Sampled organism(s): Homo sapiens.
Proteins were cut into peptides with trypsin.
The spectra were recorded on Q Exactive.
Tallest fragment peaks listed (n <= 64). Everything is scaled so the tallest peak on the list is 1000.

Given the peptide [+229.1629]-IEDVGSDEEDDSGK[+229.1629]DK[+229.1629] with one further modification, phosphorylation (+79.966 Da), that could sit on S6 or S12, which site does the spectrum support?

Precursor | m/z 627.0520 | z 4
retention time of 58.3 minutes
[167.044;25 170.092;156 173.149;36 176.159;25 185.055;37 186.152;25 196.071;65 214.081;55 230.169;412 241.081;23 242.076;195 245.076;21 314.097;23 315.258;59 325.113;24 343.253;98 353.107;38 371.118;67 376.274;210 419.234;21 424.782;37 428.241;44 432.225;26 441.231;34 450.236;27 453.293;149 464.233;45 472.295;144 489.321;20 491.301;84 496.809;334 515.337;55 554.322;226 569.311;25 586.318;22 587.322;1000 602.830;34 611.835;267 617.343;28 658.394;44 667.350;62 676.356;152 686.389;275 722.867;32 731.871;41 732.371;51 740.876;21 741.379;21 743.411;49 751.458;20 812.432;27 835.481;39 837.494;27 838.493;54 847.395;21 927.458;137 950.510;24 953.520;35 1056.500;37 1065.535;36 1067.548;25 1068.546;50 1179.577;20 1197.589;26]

Judged by y5^2+ at 496.809, y6^2+ at 554.322 and y7^2+ at 611.835, the fit is to S6 and not to S12. The residue carrying it is S6: [+229.1629]-IEDVGS[+79.9663]DEEDDSGK[+229.1629]DK[+229.1629].

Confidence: 99%
Peak annotations: cleaved tag at 230.169, int. ED at 245.076, a1 at 315.258, b1 at 343.253, y1 at 376.274, y3^2+ at 424.782, y4^2+ at 453.293, b2 at 472.295, y2 at 491.301, y5^2+ at 496.809, y6^2+ at 554.322, b3-H2O at 569.311, b3 at 587.322, y7-H2O^2+ at 602.830, y7^2+ at 611.835, int. DSGK[+229.1629] at 617.343, a4 at 658.394, y8-H2O^2+ at 667.350, y8^2+ at 676.356, b4 at 686.389, y9-H2O^2+ at 731.871, y9-NH3^2+ at 732.371, y9^2+ at 740.876, y9^2+ isotope at 741.379, b5 at 743.411, b6-H3PO4 at 812.432, b7-H3PO4 at 927.458, b8-H3PO4 at 1056.500